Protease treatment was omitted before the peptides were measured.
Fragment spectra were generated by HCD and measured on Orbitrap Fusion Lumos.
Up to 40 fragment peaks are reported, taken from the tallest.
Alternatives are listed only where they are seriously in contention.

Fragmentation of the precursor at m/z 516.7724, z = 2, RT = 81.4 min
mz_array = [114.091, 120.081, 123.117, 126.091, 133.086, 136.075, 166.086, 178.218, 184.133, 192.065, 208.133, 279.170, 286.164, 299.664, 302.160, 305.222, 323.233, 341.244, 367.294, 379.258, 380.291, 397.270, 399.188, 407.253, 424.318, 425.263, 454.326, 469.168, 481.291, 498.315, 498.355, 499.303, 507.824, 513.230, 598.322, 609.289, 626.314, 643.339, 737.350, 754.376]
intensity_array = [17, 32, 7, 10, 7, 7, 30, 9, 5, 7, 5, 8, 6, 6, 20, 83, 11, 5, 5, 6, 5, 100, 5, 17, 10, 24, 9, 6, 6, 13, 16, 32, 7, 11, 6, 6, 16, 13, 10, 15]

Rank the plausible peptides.
SPVDNIQIF (0.99)

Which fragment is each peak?
m/z 166.086: y1
m/z 279.170: y2
m/z 399.188: b4
m/z 513.230: b5
m/z 626.314: b6
m/z 754.376: b7
m/z 609.289: b6-NH3
m/z 737.350: b7-NH3
m/z 598.322: a6
m/z 120.081: Imm-F

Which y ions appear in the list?
y1 and y2.

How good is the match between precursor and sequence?
Theory gives m/z 516.7717; the error is then +1.4 ppm.